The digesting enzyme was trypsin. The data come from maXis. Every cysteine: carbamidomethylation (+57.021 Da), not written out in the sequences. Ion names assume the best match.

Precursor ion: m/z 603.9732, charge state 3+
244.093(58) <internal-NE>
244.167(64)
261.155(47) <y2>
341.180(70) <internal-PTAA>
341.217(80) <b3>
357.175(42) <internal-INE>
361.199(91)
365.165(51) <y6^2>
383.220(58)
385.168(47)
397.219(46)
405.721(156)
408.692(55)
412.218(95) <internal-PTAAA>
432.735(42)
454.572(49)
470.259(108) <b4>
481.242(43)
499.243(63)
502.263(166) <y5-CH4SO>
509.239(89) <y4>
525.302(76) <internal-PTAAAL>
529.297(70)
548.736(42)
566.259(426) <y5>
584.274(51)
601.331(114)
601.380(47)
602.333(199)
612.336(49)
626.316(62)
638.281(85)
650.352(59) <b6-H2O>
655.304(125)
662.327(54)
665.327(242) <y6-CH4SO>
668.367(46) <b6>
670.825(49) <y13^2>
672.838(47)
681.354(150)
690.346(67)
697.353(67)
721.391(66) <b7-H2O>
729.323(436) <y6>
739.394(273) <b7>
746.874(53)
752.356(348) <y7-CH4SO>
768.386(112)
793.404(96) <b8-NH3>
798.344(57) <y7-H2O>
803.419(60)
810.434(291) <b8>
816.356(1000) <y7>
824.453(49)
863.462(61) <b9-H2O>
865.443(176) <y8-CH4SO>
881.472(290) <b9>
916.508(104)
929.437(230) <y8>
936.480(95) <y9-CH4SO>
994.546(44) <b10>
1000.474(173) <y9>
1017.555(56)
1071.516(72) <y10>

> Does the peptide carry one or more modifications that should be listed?
Yes, specifically oxidation on M14.

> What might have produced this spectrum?
IINEPTAAALSYGM(+15.99)TNK (99%)